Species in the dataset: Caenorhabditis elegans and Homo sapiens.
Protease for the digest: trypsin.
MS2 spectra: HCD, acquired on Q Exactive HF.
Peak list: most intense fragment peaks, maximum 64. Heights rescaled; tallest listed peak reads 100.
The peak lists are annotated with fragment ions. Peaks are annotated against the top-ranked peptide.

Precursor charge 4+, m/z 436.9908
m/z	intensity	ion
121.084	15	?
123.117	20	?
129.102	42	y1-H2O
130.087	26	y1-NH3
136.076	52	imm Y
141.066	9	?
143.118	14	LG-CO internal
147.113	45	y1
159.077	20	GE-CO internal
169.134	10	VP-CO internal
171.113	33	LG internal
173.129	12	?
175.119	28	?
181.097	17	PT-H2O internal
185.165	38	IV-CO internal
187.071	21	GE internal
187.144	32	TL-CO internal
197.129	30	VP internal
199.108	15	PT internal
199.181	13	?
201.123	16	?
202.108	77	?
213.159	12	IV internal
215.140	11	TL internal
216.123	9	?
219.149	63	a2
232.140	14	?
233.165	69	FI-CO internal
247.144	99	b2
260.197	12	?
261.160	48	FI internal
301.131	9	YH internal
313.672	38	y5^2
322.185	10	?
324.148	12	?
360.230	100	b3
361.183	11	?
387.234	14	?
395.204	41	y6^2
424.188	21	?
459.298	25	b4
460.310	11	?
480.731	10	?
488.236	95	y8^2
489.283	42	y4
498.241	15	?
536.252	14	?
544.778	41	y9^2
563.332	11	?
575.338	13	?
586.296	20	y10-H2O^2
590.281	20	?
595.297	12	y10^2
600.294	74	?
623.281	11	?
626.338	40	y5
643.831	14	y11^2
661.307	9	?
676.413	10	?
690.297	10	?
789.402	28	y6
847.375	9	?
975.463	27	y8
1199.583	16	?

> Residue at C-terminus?
Lysine (K).

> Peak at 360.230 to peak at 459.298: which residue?
A residue mass of 99.068, that of valine (V), matches the observed gap of 99.068.

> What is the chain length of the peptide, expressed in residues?
15 residues in total.

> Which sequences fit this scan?
VFIVPTLGEYHEGRK [secure]

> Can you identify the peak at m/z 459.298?
Identity of m/z 459.298: b4 - the first 4 residues (VFIV), charge 1+.

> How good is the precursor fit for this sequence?
Taking 436.9900 as the calculated m/z, the error equals +1.9 ppm.

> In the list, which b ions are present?
b2, b3 and b4.